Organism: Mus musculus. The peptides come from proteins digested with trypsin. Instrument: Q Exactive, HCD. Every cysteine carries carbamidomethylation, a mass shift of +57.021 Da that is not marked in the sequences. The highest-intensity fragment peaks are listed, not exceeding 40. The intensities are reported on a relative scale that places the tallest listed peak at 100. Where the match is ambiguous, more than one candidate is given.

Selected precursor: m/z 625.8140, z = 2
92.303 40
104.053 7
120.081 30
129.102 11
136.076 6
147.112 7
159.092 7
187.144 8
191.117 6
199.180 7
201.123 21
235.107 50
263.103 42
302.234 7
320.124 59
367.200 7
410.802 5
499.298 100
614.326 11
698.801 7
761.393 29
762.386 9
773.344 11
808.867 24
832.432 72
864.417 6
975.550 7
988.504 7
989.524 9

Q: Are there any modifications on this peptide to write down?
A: Negative.

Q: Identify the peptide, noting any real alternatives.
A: DFGVAFDPLNR
Estimated confidence: very high, 99%

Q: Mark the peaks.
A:
499.30,y4
614.33,y5 +D
761.39,y6 +F
832.43,y7 +A
263.10,b2 +DF
320.12,b3 +G
235.11,a2
120.08,immonium F

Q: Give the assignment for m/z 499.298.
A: m/z 499.298 corresponds to y4, i.e. the last 4 residues (PLNR), charge 1+.

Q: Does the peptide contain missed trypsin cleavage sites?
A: None present.